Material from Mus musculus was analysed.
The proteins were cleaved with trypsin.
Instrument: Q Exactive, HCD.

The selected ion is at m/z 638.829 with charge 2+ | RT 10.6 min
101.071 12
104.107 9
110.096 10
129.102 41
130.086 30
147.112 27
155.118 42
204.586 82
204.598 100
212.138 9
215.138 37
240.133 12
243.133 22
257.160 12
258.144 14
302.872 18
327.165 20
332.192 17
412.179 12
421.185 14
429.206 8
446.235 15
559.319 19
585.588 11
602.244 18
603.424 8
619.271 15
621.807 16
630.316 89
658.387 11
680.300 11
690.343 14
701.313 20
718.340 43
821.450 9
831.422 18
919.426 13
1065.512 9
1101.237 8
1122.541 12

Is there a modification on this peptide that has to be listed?
Modified: yes (an acetaldehyde adduct on the N-terminus).

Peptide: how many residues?
The peptide has 11 residues.

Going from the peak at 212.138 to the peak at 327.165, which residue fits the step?
The spacing comes out at 115.027. That corresponds to aspartate (D), residue mass 115.027.

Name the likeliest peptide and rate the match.
1. [Delta:H(2)C(2)]-KGDEYVINGQK, high, 90%

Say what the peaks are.
y1 = 147.112, y3 = 332.192, y4 = 446.235, y5 = 559.319, y6 = 658.387, y7 = 821.450, y9 = 1065.512, y10 = 1122.541, b1 = 155.118, b2 = 212.138, b3 = 327.165, b5 = 619.271, b6 = 718.340, b7 = 831.422, y1-H2O = 129.102, y1-NH3 = 130.086, y2-H2O = 257.160, y2-NH3 = 258.144, y4-NH3 = 429.206, b5-NH3 = 602.244, b6-NH3 = 701.313, a6 = 690.343, precursor-NH3++ = 630.316, imm. Q = 101.071

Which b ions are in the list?
b1, b2, b3, b5, b6 and b7.

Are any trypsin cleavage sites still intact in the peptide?
1 found, after K1.